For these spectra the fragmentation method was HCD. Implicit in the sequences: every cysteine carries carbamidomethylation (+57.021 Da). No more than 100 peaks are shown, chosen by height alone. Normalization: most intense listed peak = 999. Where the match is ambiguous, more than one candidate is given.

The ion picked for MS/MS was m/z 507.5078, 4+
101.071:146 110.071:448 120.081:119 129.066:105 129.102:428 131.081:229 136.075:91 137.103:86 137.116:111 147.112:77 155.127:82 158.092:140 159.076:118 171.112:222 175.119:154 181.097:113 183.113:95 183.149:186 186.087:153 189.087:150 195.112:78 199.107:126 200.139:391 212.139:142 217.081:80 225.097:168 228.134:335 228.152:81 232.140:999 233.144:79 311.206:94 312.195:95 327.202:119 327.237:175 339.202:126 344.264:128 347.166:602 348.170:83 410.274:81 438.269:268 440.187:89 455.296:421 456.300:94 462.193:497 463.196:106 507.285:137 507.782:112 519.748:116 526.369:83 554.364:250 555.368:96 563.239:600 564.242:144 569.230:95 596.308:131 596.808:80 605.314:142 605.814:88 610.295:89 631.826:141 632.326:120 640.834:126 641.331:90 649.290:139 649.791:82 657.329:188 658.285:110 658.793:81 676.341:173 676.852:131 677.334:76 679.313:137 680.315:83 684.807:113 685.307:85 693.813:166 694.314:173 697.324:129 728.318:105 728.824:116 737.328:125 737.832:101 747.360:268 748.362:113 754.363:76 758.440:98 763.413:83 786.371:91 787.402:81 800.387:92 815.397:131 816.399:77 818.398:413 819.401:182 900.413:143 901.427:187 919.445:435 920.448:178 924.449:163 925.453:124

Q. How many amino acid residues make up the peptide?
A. A total of 20 residues.

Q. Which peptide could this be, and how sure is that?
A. KVVQVSAGDSHTAALTDDGR
P(correct): 0.99
Competing matches: n/a

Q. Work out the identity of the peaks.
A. 101.071 immonium Q, 110.071 immonium H, 129.066 int. AG, 131.081 int. SA-CO, 158.092 y1-NH3+, 159.076 int. SA, 175.119 y1+, 189.087 int. TD-CO, 200.139 int. VQ-CO, 217.081 int. TD, 225.097 int. SH, 228.134 int. VQ, 228.152 b4++, 232.140 y2+, 233.144 y2+ isotope, 312.195 b6-H2O++, 327.202 int. VVQ, 327.237 b3+, 347.166 y3+, 348.170 y3+ isotope, 438.269 b4-NH3+, 455.296 b4+, 456.300 b4+ isotope, 462.193 y4+, 463.196 y4+ isotope, 519.748 y10-H2O++, 526.369 a5+, 554.364 b5+, 555.368 b5+ isotope, 563.239 y5+, 564.242 y5+ isotope, 596.308 b12-H2O++, 596.808 b12-H2O++ isotope, 605.314 b12++, 605.814 b12++ isotope, 631.826 b13-H2O++, 632.326 b13-H2O++ isotope, 640.834 b13++, 641.331 b13++ isotope, 649.290 y13-H2O++, 649.791 y13-H2O++ isotope, 676.341 prec+++, 684.807 y14-H2O++, 685.307 y14-H2O++ isotope, 693.813 y14++, 694.314 y14++ isotope, 728.318 y15-H2O++, 728.824 y15-H2O++ isotope, 737.328 y15++, 737.832 y15++ isotope, 747.360 y7+, 748.362 y7+ isotope, 800.387 y8-H2O+, 818.398 y8+, 819.401 y8+ isotope, 901.427 y9-H2O+, 919.445 y9+, 920.448 y9+ isotope

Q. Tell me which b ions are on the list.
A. b3, b4, b5, b12 and b13.

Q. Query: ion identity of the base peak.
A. m/z 232.140 is labelled y2+, which refers to the last 2 residues (GR), charge 1+.

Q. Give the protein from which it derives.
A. Regulator of chromosome condensation (RCC1, P18754), residues 120 to 139.

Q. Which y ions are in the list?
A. y1, y2, y3, y4, y5, y7, y8, y9, y14 and y15.